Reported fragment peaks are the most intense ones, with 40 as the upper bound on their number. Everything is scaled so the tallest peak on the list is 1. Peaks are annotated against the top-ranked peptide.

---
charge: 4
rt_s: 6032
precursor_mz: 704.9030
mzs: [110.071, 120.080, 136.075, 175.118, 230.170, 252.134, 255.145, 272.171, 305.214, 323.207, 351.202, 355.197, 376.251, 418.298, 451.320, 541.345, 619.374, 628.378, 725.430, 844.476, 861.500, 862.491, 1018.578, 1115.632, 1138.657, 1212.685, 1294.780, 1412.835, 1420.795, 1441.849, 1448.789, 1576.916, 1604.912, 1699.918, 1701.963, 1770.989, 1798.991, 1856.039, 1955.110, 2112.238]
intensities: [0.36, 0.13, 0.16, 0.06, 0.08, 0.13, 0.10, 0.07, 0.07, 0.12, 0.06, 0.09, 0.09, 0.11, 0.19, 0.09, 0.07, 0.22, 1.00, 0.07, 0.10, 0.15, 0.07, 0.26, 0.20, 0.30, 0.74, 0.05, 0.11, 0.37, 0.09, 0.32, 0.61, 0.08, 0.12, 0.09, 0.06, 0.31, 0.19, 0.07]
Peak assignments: 175.118 y1, 272.171 y2, 541.345 y5, 628.378 y6, 725.430 y7, 862.491 y8, 1018.578 y10, 1115.632 y11, 1212.685 y12, 418.298 b1, 1294.780 b9, 1441.849 b10, 1604.912 b11, 1701.963 b12, 1856.039 b14, 1955.110 b15, 255.145 y2-17, 844.476 y8-18, 1576.916 a11, 252.134 internal PPG, 351.202 internal PPGV, 355.197 internal PSGL, 110.071 immonium H, 120.080 immonium F, 136.075 immonium Y, 305.214 whole tag
Best hit: [TMTpro]-LLQGRPPLDFYPPGVHPSGLVPR
Certainty: very strong
Formula: C126[13C]7H207N33[15N]2O32; Monoisotopic mass: 2815.5822 Da; Precursor error: +0.2 ppm; Bond coverage: 13 of 22; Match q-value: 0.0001; Observed mass: 2815.583 Da

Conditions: Organism: Mus musculus. Sample details: material: chondrocytes; extract: total protein (unenriched); fraction: 08. Digestion: trypsin. For these measurements the instrument was Orbitrap Fusion Lumos.